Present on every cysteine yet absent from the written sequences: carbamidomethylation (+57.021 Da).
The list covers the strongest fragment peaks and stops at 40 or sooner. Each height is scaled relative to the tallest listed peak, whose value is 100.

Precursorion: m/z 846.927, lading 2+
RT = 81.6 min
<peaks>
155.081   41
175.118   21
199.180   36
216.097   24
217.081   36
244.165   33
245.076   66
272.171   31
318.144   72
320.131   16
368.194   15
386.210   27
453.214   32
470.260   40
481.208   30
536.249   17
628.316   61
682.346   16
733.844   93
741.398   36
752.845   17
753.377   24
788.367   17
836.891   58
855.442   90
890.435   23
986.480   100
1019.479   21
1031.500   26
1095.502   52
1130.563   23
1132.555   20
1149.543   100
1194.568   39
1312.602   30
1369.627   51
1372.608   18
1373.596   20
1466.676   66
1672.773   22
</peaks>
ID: LLPGYYMNLNQNPR, 99%
Elemental formula: C76H117N21O21S
Order not shown by the fragments: N10-Q11
Peak labels: 986.480: y8; 1149.543: y9; 733.844: y12++; 855.442: y7; 318.144: int. PGY; 1466.676: y12; 628.316: y5; 1369.627: y11; 155.081: int. PG; 199.180: a2; 741.398: y6; 272.171: y2; 1312.602: y10; 481.208: int. PGYY; 386.210: y3; 175.118: y1
Likely also present: DEFTNTCPADQEIEHAYSDVAK, 3+, precursor 847.37. Ions: 245.076: b2; 753.377: y7; 890.435: y8; 1019.479: y9; 1132.555: y10; 1672.773: y15

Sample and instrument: The sample analysed here came from Homo sapiens. Sample conditions: material: retinal pigment epithelium, organelle-enriched fraction; clinical group: early AMD (Minnesota Grading System stage 2). The protein sample was treated with trypsin for digestion. These spectra were measured on Orbitrap Fusion Lumos.